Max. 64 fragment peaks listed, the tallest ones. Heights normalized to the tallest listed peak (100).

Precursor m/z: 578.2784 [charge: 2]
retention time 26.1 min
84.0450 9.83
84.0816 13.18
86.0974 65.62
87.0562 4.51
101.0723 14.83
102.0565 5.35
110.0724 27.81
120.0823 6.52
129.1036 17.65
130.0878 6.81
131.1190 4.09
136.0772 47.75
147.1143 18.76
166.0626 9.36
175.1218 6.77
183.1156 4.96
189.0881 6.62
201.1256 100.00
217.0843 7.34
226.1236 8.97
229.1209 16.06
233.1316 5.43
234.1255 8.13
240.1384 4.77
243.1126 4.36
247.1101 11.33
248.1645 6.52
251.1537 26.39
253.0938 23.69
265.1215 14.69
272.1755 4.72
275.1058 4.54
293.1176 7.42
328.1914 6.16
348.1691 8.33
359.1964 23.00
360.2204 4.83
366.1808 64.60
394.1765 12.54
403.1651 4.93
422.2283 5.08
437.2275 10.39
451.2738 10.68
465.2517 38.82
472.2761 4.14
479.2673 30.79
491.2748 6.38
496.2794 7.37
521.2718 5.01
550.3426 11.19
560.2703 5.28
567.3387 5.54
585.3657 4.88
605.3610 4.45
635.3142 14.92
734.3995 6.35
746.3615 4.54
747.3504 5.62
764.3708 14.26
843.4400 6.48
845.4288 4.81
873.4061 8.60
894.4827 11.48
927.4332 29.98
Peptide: DIYENSWTK
Match probability: 0.99
PTMs: none; Molecular formula: C52H74N12O18; Calculated mass: 1154.5244 Da; Mass error: +15.4 ppm; Share of listed intensity explained: 43%; Bonds covered: 6 of 8; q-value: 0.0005; From protein: Eukaryotic translation initiation factor 3 subunit L (EIF3L, Q9Y262); Taxon: Homo sapiens; Order not fixed by the main ion series: D1-I2, S6-W7
Fragment annotation:
m/z 201.13: a2
m/z 86.10: imm(L/I)
m/z 136.08: imm(Y)
m/z 927.43: y7
m/z 147.11: y1
m/z 129.10: y1-H2O
m/z 229.12: b2
m/z 635.31: y5
m/z 764.37: y6
m/z 84.08: imm(K-NH3)
m/z 84.05: imm(E-H2O)
m/z 130.09: y1-NH3
m/z 248.16: y2
m/z 747.35: y6-NH3
m/z 102.06: imm(E)
m/z 521.27: y4
m/z 746.36: y6-H2O
m/z 87.06: imm(N)

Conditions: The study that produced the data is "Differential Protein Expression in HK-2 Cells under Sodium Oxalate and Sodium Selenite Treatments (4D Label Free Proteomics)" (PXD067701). Sample source (organism): Homo sapiens. The sample: strain: HK-2; material: cells. The sample was digested using trypsin. Which instrument and fragmentation? Q Exactive and HCD.